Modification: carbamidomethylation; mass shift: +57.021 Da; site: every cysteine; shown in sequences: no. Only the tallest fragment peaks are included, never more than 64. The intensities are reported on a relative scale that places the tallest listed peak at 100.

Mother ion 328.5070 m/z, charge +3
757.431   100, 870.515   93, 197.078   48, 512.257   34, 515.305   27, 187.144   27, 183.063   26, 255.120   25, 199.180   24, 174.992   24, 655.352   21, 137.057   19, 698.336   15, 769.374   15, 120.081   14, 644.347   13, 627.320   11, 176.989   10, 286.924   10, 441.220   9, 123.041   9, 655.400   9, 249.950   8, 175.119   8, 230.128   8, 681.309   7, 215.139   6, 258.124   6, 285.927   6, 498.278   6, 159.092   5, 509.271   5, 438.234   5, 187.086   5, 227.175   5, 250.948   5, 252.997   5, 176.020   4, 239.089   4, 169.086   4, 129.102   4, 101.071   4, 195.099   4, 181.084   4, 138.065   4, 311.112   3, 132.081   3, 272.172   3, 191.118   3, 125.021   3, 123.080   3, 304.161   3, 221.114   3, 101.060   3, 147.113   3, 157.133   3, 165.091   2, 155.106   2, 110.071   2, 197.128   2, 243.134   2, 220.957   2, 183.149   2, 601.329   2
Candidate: TLAWAHER (0.99)
Mods: none; Calculated mass: 982.4985 Da; Error: +0.7 ppm; Bond coverage: 6 of 7; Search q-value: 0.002; Precursor neutral mass: 982.499 Da; Specificity: one end was not made by the enzyme
Peak labels: 110.071: H immonium | 159.092: W immonium | 175.119: y1 | 187.144: a2 | 197.128: b2-H2O | 215.139: b2 | 221.114: y3 2+ | 304.161: y2 | 441.220: y3 | 512.257: y4 | 681.309: y5-NH3 | 698.336: y5 | 769.374: y6

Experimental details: The biological material was derived from Nicotiana benthamiana. Recorded for this sample: material: leaf nuclear fractions and isolated Cajal bodies; extract: fluorescence-activated sorted nuclei and particles, crosslink reversed; method: label-free, Orbitrap Exploris 480, top20 HCD; pooled peak list. Proteins were proteolysed with trypsin. These are deconvoluted peaks, so an ion of higher charge, the precursor included, can appear at its 1+ m/z.